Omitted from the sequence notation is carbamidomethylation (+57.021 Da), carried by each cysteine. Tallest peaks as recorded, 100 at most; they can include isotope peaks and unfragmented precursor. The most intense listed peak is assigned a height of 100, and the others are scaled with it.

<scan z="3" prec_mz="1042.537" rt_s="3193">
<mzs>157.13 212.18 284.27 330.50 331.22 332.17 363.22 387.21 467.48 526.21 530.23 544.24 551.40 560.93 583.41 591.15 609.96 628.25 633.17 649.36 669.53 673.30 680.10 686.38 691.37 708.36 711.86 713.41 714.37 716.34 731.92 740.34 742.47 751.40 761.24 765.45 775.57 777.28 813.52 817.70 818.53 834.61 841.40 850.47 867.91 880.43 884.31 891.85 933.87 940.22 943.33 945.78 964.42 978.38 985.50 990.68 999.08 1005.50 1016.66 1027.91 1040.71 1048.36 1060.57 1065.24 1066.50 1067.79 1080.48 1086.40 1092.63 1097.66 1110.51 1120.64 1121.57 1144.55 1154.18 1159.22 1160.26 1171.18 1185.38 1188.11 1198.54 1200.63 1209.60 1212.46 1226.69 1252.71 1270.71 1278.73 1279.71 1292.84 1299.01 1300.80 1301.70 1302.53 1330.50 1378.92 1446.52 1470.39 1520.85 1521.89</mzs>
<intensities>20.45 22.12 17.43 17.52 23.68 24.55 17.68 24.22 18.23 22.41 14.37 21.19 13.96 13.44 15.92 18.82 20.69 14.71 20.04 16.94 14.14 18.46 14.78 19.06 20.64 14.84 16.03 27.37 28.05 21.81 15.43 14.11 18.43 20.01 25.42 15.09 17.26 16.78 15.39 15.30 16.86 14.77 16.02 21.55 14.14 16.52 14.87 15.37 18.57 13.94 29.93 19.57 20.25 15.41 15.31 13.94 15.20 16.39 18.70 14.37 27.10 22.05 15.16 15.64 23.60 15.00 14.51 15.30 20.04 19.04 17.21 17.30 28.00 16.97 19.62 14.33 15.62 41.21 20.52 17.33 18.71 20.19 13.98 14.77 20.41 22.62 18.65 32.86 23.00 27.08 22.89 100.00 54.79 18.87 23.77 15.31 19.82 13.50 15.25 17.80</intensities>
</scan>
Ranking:
#1 NPSNLPWGELGIDLVIEGTGVFVDRDGAGK: fairly high
Modified residues: none; Share of listed intensity explained: 15%; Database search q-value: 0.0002
Assigned peaks: y4 at 332.17, y9 at 964.42, y11 at 1120.64, y15 at 1520.85, y15^2+ at 761.24, y23^2+ at 1159.22, y25^2+ at 1300.80, b2 at 212.18, y13 or b12 at 1278.73, y15 iso1 at 1521.89

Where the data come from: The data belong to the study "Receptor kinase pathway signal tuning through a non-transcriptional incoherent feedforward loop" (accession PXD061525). Sample: Arabidopsis thaliana. Anti-GFP immunoprecipitation of MAKR5-GFP, SDS-PAGE, in-gel trypsin digestion (5 lane slices for shotgun, or MAKR5 band for phospho analysis); nano-LC C18 on an Orbitrap Fusion, DDA top speed, HCD, ion-trap MS2. Recorded for this sample: treatment: CLE45 peptide; material: roots; dose: 20 nM; time: 3 h treatment; extract: anti-GFP immunoprecipitate, gel lane 15-250 kDa. The peptides result from digestion with trypsin. The spectra were recorded on Orbitrap Fusion. Fragments were measured at unit resolution, so match them within 0.5 m/z.